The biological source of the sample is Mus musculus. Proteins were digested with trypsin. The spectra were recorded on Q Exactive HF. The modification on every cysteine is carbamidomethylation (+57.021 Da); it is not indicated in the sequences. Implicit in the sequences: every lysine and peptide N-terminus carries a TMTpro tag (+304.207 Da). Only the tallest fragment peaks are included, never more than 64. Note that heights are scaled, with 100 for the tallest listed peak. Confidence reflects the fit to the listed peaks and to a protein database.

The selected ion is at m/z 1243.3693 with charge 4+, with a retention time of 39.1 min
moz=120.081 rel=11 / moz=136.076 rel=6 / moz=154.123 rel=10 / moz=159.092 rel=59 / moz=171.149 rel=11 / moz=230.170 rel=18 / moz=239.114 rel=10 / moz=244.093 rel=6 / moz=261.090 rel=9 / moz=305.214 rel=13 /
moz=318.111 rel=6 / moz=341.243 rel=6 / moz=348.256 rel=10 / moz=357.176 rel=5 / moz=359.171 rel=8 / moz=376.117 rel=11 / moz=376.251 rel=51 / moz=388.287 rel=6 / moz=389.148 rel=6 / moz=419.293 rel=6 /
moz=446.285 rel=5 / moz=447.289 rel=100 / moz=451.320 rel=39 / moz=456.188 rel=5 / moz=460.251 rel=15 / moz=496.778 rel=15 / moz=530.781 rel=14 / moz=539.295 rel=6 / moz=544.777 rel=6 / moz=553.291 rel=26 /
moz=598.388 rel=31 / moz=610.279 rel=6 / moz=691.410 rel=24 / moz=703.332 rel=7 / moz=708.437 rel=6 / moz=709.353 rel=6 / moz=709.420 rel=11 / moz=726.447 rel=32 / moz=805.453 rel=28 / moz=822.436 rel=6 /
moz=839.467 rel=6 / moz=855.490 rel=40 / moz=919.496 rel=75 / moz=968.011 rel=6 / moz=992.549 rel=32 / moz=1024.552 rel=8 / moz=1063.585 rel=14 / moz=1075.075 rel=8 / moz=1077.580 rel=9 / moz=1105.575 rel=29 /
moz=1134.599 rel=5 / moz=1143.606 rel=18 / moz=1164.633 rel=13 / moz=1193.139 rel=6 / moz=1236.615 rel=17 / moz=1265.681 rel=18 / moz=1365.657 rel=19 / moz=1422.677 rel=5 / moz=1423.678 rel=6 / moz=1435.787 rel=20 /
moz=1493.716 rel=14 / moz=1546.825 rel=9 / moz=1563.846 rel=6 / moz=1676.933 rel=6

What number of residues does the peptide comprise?
Number of residues: 38.

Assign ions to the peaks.
y1	451.320
y2	598.388
y3	726.447
y4	855.490
y5	992.549
y5²⁺	496.778
y6	1063.585
y7	1164.633
y8	1265.681
y10	1435.787
y11	1563.846
y12	1676.933
y14²⁺	968.011
y15²⁺	1024.552
y16²⁺	1075.075
y17²⁺	1143.606
y18²⁺	1193.139
b1	376.251
b2	447.289
b4	691.410
b5	805.453
b6	919.496
b7	1105.575
b8	1236.615
b9	1365.657
b10	1422.677
b11	1493.716
y3-H2O	708.437
y3-NH3	709.420
y11-NH3	1546.825
y17-H2O²⁺	1134.599
a1	348.256
a2	419.293
a7	1077.580
int. HT	239.114
int. QD	244.093
int. ME	261.090
int. MEG	318.111
int. DLQ	357.176
int. PFN	359.171
int. MED	376.117
int. MEGA	389.148
immonium F	120.081
immonium W	159.092
intact tag	305.214
b10 isotope	1423.678

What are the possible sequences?
AAPFNNWMEGAMEDLQDTFIVHTIEEIQGLTTAHEQFK [very strong]

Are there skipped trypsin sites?
Zero missed sites.

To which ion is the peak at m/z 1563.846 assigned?
m/z 1563.846 = y11; the last 11 residues (QGLTTAHEQFK), charge 1+.